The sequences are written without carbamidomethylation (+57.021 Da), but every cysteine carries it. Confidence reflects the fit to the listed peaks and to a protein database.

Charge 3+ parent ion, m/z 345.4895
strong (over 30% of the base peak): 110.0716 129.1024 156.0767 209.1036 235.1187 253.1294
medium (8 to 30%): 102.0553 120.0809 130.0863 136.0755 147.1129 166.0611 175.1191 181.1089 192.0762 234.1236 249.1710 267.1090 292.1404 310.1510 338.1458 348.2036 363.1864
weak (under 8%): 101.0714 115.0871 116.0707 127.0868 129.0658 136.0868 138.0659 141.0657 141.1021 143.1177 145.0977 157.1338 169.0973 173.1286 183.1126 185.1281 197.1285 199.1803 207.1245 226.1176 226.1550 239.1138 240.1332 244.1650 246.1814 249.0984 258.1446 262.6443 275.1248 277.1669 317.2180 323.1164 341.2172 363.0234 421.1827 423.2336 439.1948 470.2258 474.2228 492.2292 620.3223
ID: TAHEIDDPH
ID confidence: probable
Calculated monoisotopic mass: 1033.4465 Da
Intensity explained: 46%
Measured neutral mass: 1033.447 Da
Residues whose order the peaks leave open: T1-H3, I5-D7
Labelled peaks: 156.0767: y1+ +H | 253.1294: y2+ +P | 310.1510: b3+ +TAH | 439.1948: b4+ +E | 138.0659: y1-H2O+ | 235.1187: y2-H2O+ | 292.1404: b3-H2O+ | 421.1827: b4-H2O+ | 145.0977: a2+ | 338.1458: int. AHE | 102.0553: imm(E) | 110.0716: imm(H)

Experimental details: The biological material was derived from Arabidopsis thaliana. The protease here was trypsin. Fragmentation: HCD; instrument: Q Exactive Plus.